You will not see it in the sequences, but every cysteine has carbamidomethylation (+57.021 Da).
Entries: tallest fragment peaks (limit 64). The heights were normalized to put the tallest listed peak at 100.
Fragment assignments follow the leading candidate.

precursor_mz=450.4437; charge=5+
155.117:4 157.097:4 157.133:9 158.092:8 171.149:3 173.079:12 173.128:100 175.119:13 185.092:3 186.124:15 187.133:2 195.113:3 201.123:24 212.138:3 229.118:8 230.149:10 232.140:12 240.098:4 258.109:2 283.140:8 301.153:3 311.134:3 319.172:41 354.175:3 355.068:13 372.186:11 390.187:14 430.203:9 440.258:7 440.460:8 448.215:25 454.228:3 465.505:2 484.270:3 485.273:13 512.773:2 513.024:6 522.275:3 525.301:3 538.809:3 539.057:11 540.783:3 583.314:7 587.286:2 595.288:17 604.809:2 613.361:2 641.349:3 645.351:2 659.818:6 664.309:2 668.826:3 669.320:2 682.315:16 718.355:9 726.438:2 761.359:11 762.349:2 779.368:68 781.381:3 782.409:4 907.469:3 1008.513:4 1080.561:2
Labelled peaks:
175.119  y1
232.140  y2
319.172  y3
448.215  y4
595.288  y5
682.315  y6
779.368  y7
390.187  y7^2+
907.469  y8
454.228  y8^2+
1008.513  y9
668.826  y12^2+
718.355  y13^2+
782.409  y14^2+
583.314  y16^3+
201.123  b2
158.092  y1-NH3
430.203  y4-H2O
664.309  y6-H2O
761.359  y7-H2O
762.349  y7-NH3
659.818  y12-H2O^2+
173.128  a2
157.097  int PS-CO
185.092  int PS
186.124  int GK
212.138  int TK-H2O
229.118  int LD
230.149  int TK
240.098  int EQ-H2O
258.109  int EQ
301.153  int DGK
372.186  int DGKA
485.273  int KVEQ
Top candidate: SLDGKAIKVEQATKPSFESGR (near certain, 99%)
Modifications: none | Elemental formula: C97H162N28O33 | Calculated mass: 2247.1859 Da | Precursor neutral mass: 2247.182 Da | Order taken from the database: S1-L2, D3-K5, A6-I7, E10-A12

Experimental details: Taxon: Homo sapiens. Experimental condition: clinical group: rheumatoid arthritis; material: CD14+ monocytes; method: LC-MS/MS Q Exactive. Proteins were digested with trypsin. The experiment used HCD for fragmentation.